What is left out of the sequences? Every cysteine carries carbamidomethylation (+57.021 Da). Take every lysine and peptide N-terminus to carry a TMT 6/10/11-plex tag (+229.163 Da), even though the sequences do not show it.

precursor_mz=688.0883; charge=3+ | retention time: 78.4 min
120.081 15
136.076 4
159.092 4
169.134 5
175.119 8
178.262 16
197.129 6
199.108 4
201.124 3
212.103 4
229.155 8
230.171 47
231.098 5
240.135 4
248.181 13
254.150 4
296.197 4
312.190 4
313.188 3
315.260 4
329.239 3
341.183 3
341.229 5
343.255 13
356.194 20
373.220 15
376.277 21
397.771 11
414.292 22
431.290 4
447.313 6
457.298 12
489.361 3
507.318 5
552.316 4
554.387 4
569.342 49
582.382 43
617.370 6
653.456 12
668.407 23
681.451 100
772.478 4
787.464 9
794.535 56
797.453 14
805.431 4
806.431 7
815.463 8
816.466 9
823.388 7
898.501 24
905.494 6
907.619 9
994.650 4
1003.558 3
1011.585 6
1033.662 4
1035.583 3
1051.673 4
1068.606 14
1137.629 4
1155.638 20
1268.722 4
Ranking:
  LAPAVLLSGLTEVPVPTR: 0.99
Modified residues: only the fixed ones | Precursor error: +1.5 ppm | Matched intensity: 74% | Backbone bonds with an ion: 14 of 17 | Observed mass: 2061.243 Da | Order not fixed by the main ion series: P3-A4, P14-V15, P16-T17
Peak labels:
169.134  int. VP-CO
175.119  y1+
197.129  int. VP
199.108  int. PT
201.124  int. LS
230.171  whole tag
231.098  int. TE
240.135  int. APA
296.197  int. VPV
315.260  a1+
343.255  b1+
356.194  y3-NH3+
373.220  y3+
414.292  b2+
552.316  y5-NH3+
554.387  a4+
569.342  y5+
582.382  b4+
653.456  a5+
668.407  y6+
681.451  b5+
794.535  b6+
797.453  y7+
816.466  y16-NH3++
898.501  y8+
907.619  b7+
994.650  b8+
1011.585  y9+
1033.662  b9-H2O+
1051.673  b9+
1068.606  y10+
1137.629  y11-H2O+
1155.638  y11+
1268.722  y12+

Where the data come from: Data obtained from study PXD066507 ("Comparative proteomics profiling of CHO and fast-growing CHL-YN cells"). The sample was sourced from Cricetulus griseus. Conditions of this sample: tmt channels: CHO-K1-IgG cells, CHL-YN-IgG cells, lung tissue (triplicates); fraction: 24. The protein sample was treated with trypsin for digestion. Fragmentation by HCD; spectra measured on Orbitrap Fusion Lumos.